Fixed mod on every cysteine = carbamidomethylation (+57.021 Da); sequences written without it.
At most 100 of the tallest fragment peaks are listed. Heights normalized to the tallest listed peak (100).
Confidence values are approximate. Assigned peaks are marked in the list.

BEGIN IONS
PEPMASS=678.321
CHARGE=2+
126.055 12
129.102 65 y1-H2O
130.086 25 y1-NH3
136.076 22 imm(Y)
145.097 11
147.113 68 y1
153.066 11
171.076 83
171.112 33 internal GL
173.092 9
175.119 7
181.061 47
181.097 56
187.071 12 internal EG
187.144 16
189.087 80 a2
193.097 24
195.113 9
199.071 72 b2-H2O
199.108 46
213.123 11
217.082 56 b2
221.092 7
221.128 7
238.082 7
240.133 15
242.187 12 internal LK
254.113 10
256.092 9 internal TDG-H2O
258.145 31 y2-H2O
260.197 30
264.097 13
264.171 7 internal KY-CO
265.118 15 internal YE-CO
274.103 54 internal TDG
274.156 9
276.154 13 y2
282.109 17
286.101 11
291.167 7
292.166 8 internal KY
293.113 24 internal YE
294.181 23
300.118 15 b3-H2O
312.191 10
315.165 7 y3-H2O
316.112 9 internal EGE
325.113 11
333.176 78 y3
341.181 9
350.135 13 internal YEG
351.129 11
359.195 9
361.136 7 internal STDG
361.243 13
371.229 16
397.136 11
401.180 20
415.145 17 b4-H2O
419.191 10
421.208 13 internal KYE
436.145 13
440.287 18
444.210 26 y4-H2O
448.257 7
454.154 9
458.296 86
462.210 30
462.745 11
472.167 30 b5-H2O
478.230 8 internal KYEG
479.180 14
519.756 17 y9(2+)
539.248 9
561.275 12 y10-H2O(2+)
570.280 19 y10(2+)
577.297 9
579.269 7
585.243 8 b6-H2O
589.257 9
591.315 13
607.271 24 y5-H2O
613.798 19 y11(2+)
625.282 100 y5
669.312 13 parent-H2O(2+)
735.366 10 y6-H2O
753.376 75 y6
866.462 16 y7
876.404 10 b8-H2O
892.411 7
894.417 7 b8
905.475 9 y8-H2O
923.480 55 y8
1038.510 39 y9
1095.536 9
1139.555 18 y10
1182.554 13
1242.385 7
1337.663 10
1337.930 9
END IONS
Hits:
- ESTDGLKYEGEK - secure
Chemical formula: C57H90N14O24
Calculated monoisotopic mass: 1354.6252 Da
Cleavages seen: 11 of 11
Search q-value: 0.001
Protein's organism: Mytilus galloprovincialis

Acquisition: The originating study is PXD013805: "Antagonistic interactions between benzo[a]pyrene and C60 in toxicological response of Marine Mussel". The material is from Mytilus galloprovincialis. Recorded for this sample: material: digestive gland. The digestion used trypsin. MS/MS acquired on LTQ Orbitrap Velos.